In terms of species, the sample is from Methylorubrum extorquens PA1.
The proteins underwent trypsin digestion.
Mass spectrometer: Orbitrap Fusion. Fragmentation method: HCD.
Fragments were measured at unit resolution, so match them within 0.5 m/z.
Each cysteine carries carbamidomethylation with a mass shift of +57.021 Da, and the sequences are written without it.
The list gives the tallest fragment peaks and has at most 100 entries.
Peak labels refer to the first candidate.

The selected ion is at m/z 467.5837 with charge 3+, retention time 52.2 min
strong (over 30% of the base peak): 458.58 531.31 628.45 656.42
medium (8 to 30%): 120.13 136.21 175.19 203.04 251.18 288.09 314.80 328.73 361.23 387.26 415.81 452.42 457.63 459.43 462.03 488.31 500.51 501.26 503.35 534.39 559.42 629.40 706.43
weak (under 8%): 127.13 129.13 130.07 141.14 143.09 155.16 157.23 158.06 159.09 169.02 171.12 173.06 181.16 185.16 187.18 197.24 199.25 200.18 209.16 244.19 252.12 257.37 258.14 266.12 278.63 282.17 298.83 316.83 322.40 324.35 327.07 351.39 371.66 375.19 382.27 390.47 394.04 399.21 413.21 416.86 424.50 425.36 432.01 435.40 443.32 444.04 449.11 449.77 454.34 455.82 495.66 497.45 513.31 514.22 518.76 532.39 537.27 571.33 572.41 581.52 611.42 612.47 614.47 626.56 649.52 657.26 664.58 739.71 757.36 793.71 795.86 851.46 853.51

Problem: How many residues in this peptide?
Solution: Length: 14 residues.

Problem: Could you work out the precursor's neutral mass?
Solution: Computed: 1399.729 Da. Method: (m/z − 1.00728) × 3.

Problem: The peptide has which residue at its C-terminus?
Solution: That is arginine (R).

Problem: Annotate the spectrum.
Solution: y1 +R at 175.19, y3 +SV at 361.23, y6 +PGL at 628.45, y6++ at 314.80, y9++ +EIE at 500.51, b3 +SGV at 244.19, b8++ at 387.26, b2-H2O at 127.13, b6 or y5 at 531.31, prec-H2O+++ at 462.03, y6 iso1 at 629.40

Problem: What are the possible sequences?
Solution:
1. SGVTGEIEPGLSVR (confident, 99%)

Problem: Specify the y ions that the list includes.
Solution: y1, y3, y6 and y9.

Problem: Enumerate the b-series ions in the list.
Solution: b3 and b8.

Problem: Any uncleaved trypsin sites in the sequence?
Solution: Missed cleavages: none.